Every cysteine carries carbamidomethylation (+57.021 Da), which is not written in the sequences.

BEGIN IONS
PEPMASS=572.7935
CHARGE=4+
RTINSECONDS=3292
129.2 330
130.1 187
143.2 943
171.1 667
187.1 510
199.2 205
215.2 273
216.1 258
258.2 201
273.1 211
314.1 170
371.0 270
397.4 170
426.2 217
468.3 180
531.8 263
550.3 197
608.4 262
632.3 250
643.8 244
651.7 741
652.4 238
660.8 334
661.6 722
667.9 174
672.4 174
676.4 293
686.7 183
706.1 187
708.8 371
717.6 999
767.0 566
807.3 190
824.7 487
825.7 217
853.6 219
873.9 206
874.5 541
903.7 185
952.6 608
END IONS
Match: GLSQGVVDVLGSDHAPHTLEEK (prob. 90%)
Formula: C98H158N28O35
Error: +0.2 ppm
Intensity explained: 41%
Order not shown by the fragments: G1-L2, Q4-V6, D8-V9, S12-A15, P16-K22
Identified fragments: 129.2 is y(1)-H2O, 143.2 is a(2), 171.1 is b(2), 258.2 is b(3), 426.2 is b(5)-NH3, 550.3 is y(15)³⁺, 632.3 is y(11)²⁺, 660.8 is y(12)²⁺, 717.6 is y(13)²⁺, 767.0 is y(14)²⁺ or b(16)²⁺, 824.7 is y(15)²⁺, 853.6 is y(7), 873.9 is y(16)²⁺

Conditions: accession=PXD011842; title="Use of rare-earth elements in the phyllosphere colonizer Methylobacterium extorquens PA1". The sample under study is from Methylorubrum extorquens PA1. Sample conditions: strain: PA1; material: bacterial cells. Digested with trypsin. MS instrument: Orbitrap Fusion | fragmentation: HCD. Fragment m/z values are accurate only to about 0.5.